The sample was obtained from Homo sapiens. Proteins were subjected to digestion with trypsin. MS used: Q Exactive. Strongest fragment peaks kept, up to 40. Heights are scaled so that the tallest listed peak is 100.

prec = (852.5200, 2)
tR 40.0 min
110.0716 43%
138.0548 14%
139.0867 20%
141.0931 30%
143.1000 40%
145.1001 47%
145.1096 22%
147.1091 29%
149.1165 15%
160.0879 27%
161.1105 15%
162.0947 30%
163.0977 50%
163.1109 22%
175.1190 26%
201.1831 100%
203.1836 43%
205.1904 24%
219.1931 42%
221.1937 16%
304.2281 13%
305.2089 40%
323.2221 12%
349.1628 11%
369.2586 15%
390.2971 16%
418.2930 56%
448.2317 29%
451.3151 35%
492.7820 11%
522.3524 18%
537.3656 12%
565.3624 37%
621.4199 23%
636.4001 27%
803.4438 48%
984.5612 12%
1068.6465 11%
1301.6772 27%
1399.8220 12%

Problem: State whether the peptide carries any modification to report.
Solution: Yes. Modification entry: an iTRAQ 8-plex tag on the N-terminus and an iTRAQ 8-plex tag on K10.

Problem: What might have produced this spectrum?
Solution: [+304.2054]-IFAPNHVVAK[+304.2054], probability 99%

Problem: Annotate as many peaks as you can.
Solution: 110.0716 [immonium H]; 305.2089 [intact tag]; 349.1628 [internal PNH]; 390.2971 [a1]; 418.2930 [b1]; 448.2317 [internal PNHV]; 451.3151 [y1]; 492.7820 [b6(2+)]; 522.3524 [y2]; 537.3656 [a2]; 565.3624 [b2]; 621.4199 [y3]; 636.4001 [b3]; 984.5612 [b6]; 1068.6465 [y7]

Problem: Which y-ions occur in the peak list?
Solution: y1, y2, y3 and y7.

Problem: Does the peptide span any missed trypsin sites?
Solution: Count: 0.

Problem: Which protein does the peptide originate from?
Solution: Large ribosomal subunit protein eL20 (RPL18A, Q02543), residues 32 to 41.

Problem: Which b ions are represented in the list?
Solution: b1, b2, b3 and b6.